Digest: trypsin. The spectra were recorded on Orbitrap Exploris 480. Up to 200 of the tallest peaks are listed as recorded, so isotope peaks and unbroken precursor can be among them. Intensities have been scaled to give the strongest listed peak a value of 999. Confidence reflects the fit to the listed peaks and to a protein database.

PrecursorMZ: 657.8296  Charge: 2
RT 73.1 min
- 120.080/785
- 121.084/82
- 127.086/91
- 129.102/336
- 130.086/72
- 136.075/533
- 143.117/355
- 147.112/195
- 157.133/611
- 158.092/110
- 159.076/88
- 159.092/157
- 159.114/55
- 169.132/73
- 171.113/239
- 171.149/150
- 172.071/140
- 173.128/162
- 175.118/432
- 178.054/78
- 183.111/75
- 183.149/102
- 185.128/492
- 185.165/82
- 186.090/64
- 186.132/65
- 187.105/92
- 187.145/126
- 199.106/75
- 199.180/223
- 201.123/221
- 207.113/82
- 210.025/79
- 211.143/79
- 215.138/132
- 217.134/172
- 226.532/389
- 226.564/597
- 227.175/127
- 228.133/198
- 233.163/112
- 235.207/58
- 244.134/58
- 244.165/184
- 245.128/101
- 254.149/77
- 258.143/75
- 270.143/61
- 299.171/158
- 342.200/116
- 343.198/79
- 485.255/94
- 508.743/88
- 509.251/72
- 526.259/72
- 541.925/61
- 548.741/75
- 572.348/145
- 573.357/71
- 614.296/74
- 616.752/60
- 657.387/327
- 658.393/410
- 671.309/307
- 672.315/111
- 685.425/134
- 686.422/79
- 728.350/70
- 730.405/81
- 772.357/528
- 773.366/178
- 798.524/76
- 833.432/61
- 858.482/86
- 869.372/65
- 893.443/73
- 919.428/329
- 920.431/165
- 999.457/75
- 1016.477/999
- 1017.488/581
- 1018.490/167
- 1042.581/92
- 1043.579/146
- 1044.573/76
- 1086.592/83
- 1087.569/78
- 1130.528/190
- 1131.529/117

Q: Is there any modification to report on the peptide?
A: No, none to report.

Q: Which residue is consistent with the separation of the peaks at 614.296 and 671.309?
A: Gap of 57.013 observed, consistent with residue mass 57.021 for glycine (G).

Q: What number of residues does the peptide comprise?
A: 11 residues long.

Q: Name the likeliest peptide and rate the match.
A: ALNPFTGEFYR
Assignment confidence: 99%
Other possibilities: nothing close

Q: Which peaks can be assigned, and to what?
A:
  120.080 immonium F
  121.084 immonium F M+1
  136.075 immonium Y
  157.133 a2
  158.092 y1-NH3
  159.076 TG internal
  175.118 y1
  185.128 b2
  186.132 b2 M+1
  217.134 PF-CO internal
  228.133 LN internal
  245.128 PF internal
  299.171 b3
  485.255 y3
  508.743 y8++
  526.259 b5-NH3
  614.296 y4
  671.309 y5
  672.315 y5 M+1
  772.357 y6
  773.366 y6 M+1
  919.428 y7
  920.431 y7 M+1
  999.457 y8-NH3
  1016.477 y8
  1017.488 y8 M+1
  1018.490 y8 M+2
  1130.528 y9
  1131.529 y9 M+1

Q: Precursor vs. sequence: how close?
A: Calculation gives m/z 657.8275, hence an error of +3.2 ppm.

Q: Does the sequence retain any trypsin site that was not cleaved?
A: No missed cleavages.